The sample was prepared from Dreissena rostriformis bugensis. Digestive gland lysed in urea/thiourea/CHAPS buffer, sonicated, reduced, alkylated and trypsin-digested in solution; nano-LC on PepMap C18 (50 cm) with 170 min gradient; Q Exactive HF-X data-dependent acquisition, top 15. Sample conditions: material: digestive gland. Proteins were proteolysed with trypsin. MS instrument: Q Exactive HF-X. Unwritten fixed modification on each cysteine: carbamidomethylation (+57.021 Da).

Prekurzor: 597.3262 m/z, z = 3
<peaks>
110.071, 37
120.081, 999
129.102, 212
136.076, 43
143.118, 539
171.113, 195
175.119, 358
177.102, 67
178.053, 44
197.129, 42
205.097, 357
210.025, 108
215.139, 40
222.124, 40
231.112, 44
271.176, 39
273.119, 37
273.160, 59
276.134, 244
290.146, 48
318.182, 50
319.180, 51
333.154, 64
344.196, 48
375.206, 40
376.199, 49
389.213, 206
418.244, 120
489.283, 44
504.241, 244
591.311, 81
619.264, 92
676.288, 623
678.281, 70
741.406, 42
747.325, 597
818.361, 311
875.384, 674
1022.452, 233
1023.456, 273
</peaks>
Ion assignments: y5 = 591.311; y1-H2O = 129.102; y3-H2O = 344.196; Imm-F = 120.081
Rank 1: KLPKEDLDFLTQNTK
How sure: 60%
Alternatives: anything else - 40%